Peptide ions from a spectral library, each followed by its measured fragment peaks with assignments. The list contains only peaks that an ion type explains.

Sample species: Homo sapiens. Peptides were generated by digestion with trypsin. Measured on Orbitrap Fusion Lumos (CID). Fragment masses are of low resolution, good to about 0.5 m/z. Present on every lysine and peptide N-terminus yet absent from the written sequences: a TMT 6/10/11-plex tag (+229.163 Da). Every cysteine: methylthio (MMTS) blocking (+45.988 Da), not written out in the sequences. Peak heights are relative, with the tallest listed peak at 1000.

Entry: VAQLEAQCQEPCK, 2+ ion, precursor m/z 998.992
622.34 1000 <y3>
528.43 589 <b3>
1375.63 500 <b10>
770.44 490 <b5>
1357.63 369 <b10-H2O>
990.30 321 <p-H2O 2+>
400.32 283 <b2>
1227.54 274 <y8>
841.50 266 <b6>
1246.58 239 <b9>
376.38 206 <y1>
641.29 168 <b4>
How sure: secure, 99%

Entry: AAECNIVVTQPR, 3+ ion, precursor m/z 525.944
488.90 1000 <b7 2+>
439.34 739 <b6 2+>
600.35 633 <y5>
699.46 413 <y6>
501.35 351 <y4 or b3>
764.31 329 <b5>
588.95 282 <b9 2+>
538.38 243 <y9 2+ or b8 2+>
272.26 179 <y2>
350.43 132 <y6 2+>
579.95 119 <b9-H2O 2+>
400.29 108 <y3>
601.38 106 <y5 iso1>
382.85 85 <b5 2+>
700.51 80 <y6 iso1>
765.35 49 <b5 iso1>
653.02 47 <b10 2+>
976.56 42 <b7>
341.29 34 <y6-H2O 2+>
300.66 25 <y5 2+>
406.92 23 <y7 2+>
401.37 15 <y3 iso1>
How sure: secure, 99%

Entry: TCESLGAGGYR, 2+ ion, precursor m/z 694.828
685.88 1000 <p-H2O 2+>
609.30 967 <b3>
780.48 840 <y8>
1058.47 609 <y10>
937.28 522 <b7>
1051.48 462 <b9>
866.27 408 <b6>
909.40 309 <y9>
809.30 297 <b5>
994.39 283 <b8>
791.39 208 <b5-H2O>
580.39 203 <y6>
781.48 159 <y8 iso1>
331.26 157 <b1>
1059.55 148 <y10 iso1>
1214.55 136 <b10>
668.29 130 <a4>
321.15 118 <y2-NH3>
810.13 117 <b5 iso1>
452.32 95 <y4 or a2>
How sure: secure, 99%

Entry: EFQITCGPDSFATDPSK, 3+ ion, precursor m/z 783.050
560.44 1000 <y3>
742.00 496 <b11-H2O 2+>
751.22 432 <b11 2+>
675.52 343 <y4>
747.22 326 <b4>
677.45 248 <b10 2+>
837.00 216 <b13 2+>
997.46 212 <b6>
848.47 206 <b5>
847.42 189 <y6>
634.20 139 <b3 or b9 2+>
668.36 131 <b10-H2O 2+>
561.51 125 <y3 iso1>
894.35 122 <b14 2+>
376.42 109 <y1>
1054.54 100 <b7>
829.39 93 <y6-H2O>
280.83 81 <y3 2+>
676.55 69 <y4 iso1>
463.34 58 <y2>
How sure: secure, 99%

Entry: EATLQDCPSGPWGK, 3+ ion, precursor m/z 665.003
479.47 1000 <y7 2+>
358.89 549 <y4 2+ or b1>
644.36 407 <b4>
433.38 404 <y2>
1036.40 320 <b7>
470.36 286 <y7-H2O 2+>
716.44 283 <y4>
630.34 281 <b10-H2O 2+>
376.35 221 <y1>
1037.37 214 <b7 iso1>
387.38 208 <y5 2+>
611.47 173 <y9 2+>
887.38 171 <b6>
619.27 166 <y3>
531.38 151 <b3>
1277.72 148 <b10>
773.46 148 <y5>
781.03 147 <b12 2+>
518.98 130 <b7 2+>
553.85 129 <y8 2+>
772.46 121 <b5>
888.49 93 <b6 iso1>
434.43 88 <y2 iso1>
957.40 86 <y7>
818.10 84 <y13 2+>
860.30 75 <y6>
1220.63 70 <b9>
How sure: secure, 99%

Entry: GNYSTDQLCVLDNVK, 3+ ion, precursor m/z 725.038
899.52 1000 <b14 2+>
376.35 473 <y1>
679.01 449 <b10 2+>
629.34 375 <b9 2+>
704.39 291 <y4>
651.50 280 <b4>
554.88 277 <b8 2+>
817.37 118 <y5>
686.38 112 <y4-H2O>
475.49 100 <y2>
401.10 89 <b2>
How sure: secure, 99%